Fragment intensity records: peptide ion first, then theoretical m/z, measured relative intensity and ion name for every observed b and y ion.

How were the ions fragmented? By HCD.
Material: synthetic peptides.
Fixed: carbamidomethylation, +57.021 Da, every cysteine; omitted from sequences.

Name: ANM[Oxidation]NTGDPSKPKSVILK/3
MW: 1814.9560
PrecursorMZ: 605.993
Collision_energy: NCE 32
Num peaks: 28
147.113 194 y1
186.087 182 b2
260.197 171 y2
333.123 98 b3
373.281 43 y3
392.768 115 y7++
447.166 20 b4
456.816 46 y8++
472.349 12 y4
500.332 24 y9++
548.213 20 b5
548.858 999 y10++
559.381 48 y5
634.882 320 y12++
685.406 328 y13++
687.476 26 y6
720.262 27 b7
722.348 8 b14++
742.428 381 y14++
778.891 7 b15++
784.529 351 y7
815.945 190 y15++
872.967 14 y16++
904.346 8 b9
912.624 28 y8
999.656 26 y9
1096.709 101 y10
1268.757 15 y12

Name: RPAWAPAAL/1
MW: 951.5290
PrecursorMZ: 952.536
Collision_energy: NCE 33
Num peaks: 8
254.161 721 b2
371.229 999 y4
442.266 255 y5
511.278 438 b4
582.315 873 b5
750.405 259 b7
796.435 237 y8
821.442 987 b8

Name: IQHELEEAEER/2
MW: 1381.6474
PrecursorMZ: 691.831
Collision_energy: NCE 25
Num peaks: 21
175.119 23 y1
242.150 127 b2
304.162 71 y2
379.209 121 b3
433.204 16 y3
504.241 41 y4
508.251 96 b4
571.260 999 y9++
621.336 51 b5
633.284 51 y5
635.289 83 y10++
750.378 30 b6
762.326 89 y6
875.411 146 y7
879.421 21 b7
950.458 11 b8
1004.453 148 y8
1079.500 25 b9
1141.512 240 y9
1208.543 8 b10
1269.571 3 y10

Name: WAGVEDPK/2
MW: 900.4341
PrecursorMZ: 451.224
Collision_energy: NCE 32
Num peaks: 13
147.113 84 y1
244.166 999 y2
258.124 72 b2
315.145 49 b3
358.185 1 y7++
359.193 31 y3
414.214 6 b4
488.235 26 y4
543.256 1 b5
587.304 20 y5
644.325 147 y6
658.283 4 b6
715.362 119 y7

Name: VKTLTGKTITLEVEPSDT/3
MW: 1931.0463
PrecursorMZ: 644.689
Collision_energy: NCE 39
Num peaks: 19
120.066 999 y1
228.171 527 b2
235.092 378 y2
322.124 68 y3
329.218 178 b3
419.177 461 y4
442.302 74 b4
522.327 30 b10++
543.350 112 b5
578.869 62 b11++
600.372 61 b6
643.390 125 b12++
692.924 29 b13++
728.466 83 b7
829.514 76 b8
942.598 85 b9
1043.646 74 b10
1156.730 47 b11
1285.773 86 b12

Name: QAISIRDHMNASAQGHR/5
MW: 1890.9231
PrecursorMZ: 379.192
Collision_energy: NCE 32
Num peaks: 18
156.593 145 y2++
175.119 690 y1
185.103 120 y3++
200.103 52 b2
249.133 31 y4++
284.651 59 y5++
312.178 273 y2
313.187 46 b3
328.167 86 y6++
363.686 49 y7++
369.199 999 y3
420.707 48 y8++
497.258 386 y4
527.255 17 y14+++
568.295 272 y5
655.327 294 y6
726.364 120 y7
840.407 89 y8

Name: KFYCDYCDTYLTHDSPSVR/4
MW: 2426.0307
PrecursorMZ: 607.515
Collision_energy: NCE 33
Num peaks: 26
175.119 595 y1
229.640 21 y4++
273.156 50 y5++
274.187 49 y2
276.171 133 b2
300.136 26 b4++
357.649 49 b5++
361.219 35 y3
399.199 644 y7++
439.234 290 b3
449.723 589 y8++
458.272 328 y4
506.265 334 y9++
517.568 49 y13+++
545.304 756 y5
587.796 394 y10++
599.265 147 b4
638.320 326 y11++
660.331 570 y6
695.833 536 y12++
714.292 999 b5
775.849 294 y13++
797.390 466 y7
877.355 231 b6
898.438 501 y8
1011.522 160 y9